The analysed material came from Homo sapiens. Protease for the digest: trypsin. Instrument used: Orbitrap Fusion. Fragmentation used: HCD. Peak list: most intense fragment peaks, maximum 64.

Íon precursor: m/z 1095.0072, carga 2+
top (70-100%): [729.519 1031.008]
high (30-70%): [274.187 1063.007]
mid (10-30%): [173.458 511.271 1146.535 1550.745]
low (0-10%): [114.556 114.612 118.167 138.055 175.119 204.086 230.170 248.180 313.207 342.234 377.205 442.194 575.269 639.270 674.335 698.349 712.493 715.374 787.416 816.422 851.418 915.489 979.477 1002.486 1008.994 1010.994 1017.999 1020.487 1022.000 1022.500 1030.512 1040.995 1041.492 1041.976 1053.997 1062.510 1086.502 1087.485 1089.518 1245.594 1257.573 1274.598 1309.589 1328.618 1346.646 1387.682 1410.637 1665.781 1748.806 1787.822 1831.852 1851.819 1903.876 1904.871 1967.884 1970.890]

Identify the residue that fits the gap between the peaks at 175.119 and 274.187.
The residue matching the gap of 99.068 is valine (V), residue mass 99.068.

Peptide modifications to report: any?
Yes. Modification list: a TMT 6/10/11-plex tag on the N-terminus, oxidation on M1 and oxidation on M2.

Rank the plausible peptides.
[TMT6plex]-M[Oxidation]M[Oxidation]DYLQGSGETPQTDVR - 99%

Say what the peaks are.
{"y1": 175.119, "y2": 274.187, "y6": 715.374, "y7": 816.422, "y9": 1002.486, "y10": 1089.518, "y11": 1146.535, "y12": 1274.598, "y13": 1387.682, "y14": 1550.745, "y15": 1665.781, "b1": 377.205, "b3": 639.270, "y6-NH3": 698.349, "y12-NH3": 1257.573, "y16-CH4SO": 1748.806, "b3-CH4SO": 575.269, "b5-CH4SO": 851.418, "b6-CH4SO": 979.477, "b10-CH4SO": 1309.589, "b11-CH4SO": 1410.637, "b15-CH4SO": 1851.819, "parent-CH4SO²⁺": 1063.007, "parent-NH3²⁺": 1086.502, "internal PQTD": 442.194, "cleaved tag": 230.170}

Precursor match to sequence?
Calculated m/z: 1095.0062; error: +0.9 ppm.